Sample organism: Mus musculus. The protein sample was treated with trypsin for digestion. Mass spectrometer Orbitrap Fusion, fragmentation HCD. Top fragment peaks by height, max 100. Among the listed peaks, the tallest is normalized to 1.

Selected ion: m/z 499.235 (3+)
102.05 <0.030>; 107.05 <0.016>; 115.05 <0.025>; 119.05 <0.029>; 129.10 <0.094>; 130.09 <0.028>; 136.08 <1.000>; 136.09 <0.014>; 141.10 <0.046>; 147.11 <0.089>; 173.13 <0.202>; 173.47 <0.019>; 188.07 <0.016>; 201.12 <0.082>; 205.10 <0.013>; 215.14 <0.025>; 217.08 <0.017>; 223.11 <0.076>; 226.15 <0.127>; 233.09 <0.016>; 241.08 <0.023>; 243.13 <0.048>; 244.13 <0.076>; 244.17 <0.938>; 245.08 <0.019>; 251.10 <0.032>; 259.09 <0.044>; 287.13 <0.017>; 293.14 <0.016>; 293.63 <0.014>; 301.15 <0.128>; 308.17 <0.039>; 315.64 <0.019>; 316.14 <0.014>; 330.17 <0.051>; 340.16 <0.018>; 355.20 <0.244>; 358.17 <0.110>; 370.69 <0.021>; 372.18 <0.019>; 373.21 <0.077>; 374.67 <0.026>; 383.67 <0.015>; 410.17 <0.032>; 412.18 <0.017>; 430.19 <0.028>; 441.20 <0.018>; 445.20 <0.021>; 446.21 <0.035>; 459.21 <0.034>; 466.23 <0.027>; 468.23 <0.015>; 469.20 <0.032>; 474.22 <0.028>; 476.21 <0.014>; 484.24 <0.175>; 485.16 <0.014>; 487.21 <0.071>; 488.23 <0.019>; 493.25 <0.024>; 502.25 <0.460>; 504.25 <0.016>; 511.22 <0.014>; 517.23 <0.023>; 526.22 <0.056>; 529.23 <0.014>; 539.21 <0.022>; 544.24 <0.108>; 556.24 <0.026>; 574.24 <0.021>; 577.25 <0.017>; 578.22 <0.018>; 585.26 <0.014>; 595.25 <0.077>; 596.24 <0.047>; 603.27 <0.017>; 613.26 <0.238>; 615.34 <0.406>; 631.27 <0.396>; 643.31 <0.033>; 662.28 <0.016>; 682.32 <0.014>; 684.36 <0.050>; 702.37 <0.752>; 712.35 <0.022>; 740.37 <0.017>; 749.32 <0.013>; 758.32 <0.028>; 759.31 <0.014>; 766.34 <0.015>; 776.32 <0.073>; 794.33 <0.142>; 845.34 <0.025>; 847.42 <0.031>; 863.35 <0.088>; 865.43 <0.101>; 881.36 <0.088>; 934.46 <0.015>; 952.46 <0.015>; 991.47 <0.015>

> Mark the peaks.
Imm-E (102.05) | y1-H2O (129.10) | y1-NH3 (130.09) | Imm-Y (136.08) | y1 (147.11) | int(SL-CO) (173.13) | int(SL) (201.12) | int(LE-CO) (215.14) | int(DE-CO) (217.08) | int(SY-CO) (223.11) | y2-H2O (226.15) | int(SY-H2O) (233.09) | int(EE-H2O) (241.08) | int(LE) (243.13) | y2 (244.17) | int(DE) (245.08) | int(SY) (251.10) | int(EE) (259.09) | y5++ (308.17) | b5++ (316.14) | int(SLE) (330.17) | b2-H2O (340.16) | y3-H2O (355.20) | b2 (358.17) | int(LEE) (372.18) | y3 (373.21) | int(SLEE) (459.21) | y8-NH3++ (468.23) | b3-H2O (469.20) | y4-H2O (484.24) | b3 (487.21) | y4 (502.25) | b4-H2O (526.22) | b4 (544.24) | a5 (603.27) | b5-H2O (613.26) | y5 (615.34) | b5 (631.27) | y6-H2O (684.36) | y6 (702.37) | a6 (766.34) | b6-H2O (776.32) | b6 (794.33) | y7-H2O (847.42) | b7-H2O (863.35) | y7 (865.43) | b7 (881.36) | y8-H2O (934.46) | y8 (952.46) | y9-H2O (991.47)

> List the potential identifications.
K[GG]DEGSYSLEEPK (99%)

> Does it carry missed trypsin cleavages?
No, none.